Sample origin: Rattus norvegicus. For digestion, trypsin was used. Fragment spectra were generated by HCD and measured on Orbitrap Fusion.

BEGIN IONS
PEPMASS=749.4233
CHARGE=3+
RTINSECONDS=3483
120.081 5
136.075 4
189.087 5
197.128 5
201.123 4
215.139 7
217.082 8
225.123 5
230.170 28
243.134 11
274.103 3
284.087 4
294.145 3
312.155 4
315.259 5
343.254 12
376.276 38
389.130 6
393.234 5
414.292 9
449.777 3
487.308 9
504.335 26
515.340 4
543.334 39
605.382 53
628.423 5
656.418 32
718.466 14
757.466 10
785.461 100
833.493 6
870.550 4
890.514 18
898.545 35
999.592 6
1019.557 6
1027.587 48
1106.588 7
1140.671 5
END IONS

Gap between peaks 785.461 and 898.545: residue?
For a gap of 113.084, the match is leucine or isoleucine (L/I), with residue mass 113.084.

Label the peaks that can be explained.
| m/z | ion |
|---|---|
| 376.276 | y(1) +K(tmt) |
| 504.335 | y(2) +Q |
| 605.382 | y(3) +T |
| 718.466 | y(4) +I |
| 833.493 | y(5) +D |
| 890.514 | y(6) +G |
| 1019.557 | y(7) +E |
| 1106.588 | y(8) +S |
| 343.254 | b(1) +(tmt)-L |
| 414.292 | b(2) +A |
| 543.334 | b(3) +E |
| 656.418 | b(4) +L |
| 785.461 | b(5) +E |
| 898.545 | b(6) +L |
| 1027.587 | b(7) +E |
| 1140.671 | b(8) +L |
| 487.308 | y(2)-NH3 |
| 315.259 | a(1) |
| 515.340 | a(3) |
| 628.423 | a(4) |
| 757.466 | a(5) |
| 870.550 | a(6) |
| 999.592 | a(7) |
| 189.087 | int SE-CO |
| 197.128 | int IT-H2O |
| 201.123 | int LS |
| 215.139 | int IT |
| 217.082 | int SE |
| 225.123 | int EL-H2O |
| 243.134 | int EL |
| 274.103 | int SEG |
| 389.130 | int SEGD |
| 230.170 | whole tag |

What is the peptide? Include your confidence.
  (tmt)-LAELELELSEGDITQK(tmt) (prob. 99%)

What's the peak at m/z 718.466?
At m/z 718.466: y(4), corresponding to the last 4 residues (ITQK), charge 1+.

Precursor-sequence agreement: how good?
Calculated m/z 749.4226 implies an error of +1.0 ppm.

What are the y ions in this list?
y1, y2, y3, y4, y5, y6, y7 and y8.

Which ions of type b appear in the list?
b1, b2, b3, b4, b5, b6, b7 and b8.